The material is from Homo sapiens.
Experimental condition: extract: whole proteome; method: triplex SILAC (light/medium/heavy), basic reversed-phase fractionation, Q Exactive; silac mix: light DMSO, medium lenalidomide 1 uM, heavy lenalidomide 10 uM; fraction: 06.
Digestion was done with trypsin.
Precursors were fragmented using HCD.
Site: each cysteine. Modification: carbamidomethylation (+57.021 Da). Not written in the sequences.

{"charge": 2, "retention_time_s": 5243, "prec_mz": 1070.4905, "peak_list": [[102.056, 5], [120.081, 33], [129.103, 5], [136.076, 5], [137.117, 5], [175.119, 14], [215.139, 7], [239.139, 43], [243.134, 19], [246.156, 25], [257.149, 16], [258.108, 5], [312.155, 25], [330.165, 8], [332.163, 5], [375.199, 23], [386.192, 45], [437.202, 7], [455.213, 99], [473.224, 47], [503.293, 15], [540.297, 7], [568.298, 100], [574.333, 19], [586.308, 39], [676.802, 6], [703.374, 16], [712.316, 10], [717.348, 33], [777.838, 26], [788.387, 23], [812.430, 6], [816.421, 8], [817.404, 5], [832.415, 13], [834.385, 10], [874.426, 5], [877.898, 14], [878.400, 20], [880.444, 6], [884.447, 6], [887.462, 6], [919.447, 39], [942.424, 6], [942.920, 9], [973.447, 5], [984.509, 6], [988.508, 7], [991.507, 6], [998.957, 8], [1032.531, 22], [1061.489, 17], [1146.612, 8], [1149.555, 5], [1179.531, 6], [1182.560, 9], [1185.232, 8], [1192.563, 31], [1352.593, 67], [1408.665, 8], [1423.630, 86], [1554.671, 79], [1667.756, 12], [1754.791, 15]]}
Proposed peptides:
#1 [+42.0106]-TLESIMACCLSEEAKEAR (99%)
Error: +0.9 ppm | Share of listed intensity explained: 86% | Cleavages seen: 17 of 17 | Species: Homo sapiens | Order not fixed by the main ion series: none
Assignments: 568.298 is b5-H2O; 455.213 is b4-H2O; 1423.630 is y12; 1554.671 is y13; 1352.593 is y11; 473.224 is b4; 386.192 is b3; 239.139 is b2-H2O; 919.447 is y8; 586.308 is b5; 717.348 is b6; 1192.563 is y10; 777.838 is y13(2+); 246.156 is y2; 312.155 is internal-LES-H2O; 375.199 is y3; 788.387 is b7; 1032.531 is y9; 878.400 is y15(2+) 13C; 243.134 is internal-LE; 574.333 is y5; 1061.489 is p-H2O(2+); 703.374 is y6; 257.149 is b2; 1754.791 is y15; 503.293 is y4; 877.898 is y15(2+); 175.119 is y1; 832.415 is y7; 1667.756 is y14; 712.316 is y12(2+); 834.385 is y14(2+); 942.920 is y16(2+) 13C; 330.165 is internal-LES; 998.957 is y17(2+); 215.139 is internal-LE-CO; 942.424 is y16(2+); 676.802 is y11(2+); 332.163 is internal-SIM; 102.056 is imm. E